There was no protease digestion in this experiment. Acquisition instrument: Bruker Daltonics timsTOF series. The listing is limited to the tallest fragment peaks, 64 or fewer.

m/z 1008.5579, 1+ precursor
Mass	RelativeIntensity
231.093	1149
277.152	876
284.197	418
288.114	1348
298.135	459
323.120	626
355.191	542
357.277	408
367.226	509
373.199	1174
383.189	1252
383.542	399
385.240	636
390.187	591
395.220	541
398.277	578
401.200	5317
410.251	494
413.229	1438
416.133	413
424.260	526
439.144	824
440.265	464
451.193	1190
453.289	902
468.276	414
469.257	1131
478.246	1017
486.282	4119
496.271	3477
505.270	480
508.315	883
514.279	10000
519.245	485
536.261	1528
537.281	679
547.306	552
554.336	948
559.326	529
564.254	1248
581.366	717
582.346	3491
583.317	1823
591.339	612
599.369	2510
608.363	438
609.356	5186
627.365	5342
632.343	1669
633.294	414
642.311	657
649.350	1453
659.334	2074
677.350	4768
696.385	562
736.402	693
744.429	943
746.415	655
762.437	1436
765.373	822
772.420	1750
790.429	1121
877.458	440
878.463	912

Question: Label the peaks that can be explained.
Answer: b2 at 231.093, internal IY at 277.152, internal GLL at 284.197, b3 at 288.114, a4 at 373.199, b4-H2O at 383.189, b4 at 401.200, internal EGLL at 413.229, a5 at 486.282, b5-H2O at 496.271, b5 at 514.279, a6 at 599.369, y5 at 608.363, b6-H2O at 609.356, b6 at 627.365, a7 at 762.437, b7-H2O at 772.420, b7 at 790.429, b8 at 877.458

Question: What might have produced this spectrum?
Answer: {"TEGLLIYSL": 0.99}

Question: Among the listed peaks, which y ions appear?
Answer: y5.

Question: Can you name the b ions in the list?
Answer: b2, b3, b4, b5, b6, b7 and b8.

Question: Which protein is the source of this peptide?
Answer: Periodic tryptophan protein 2 homolog (PWP2, Q15269), residues 722 to 730.

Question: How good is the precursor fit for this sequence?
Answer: The error is -3.3 ppm relative to the theoretical m/z of 1008.5612.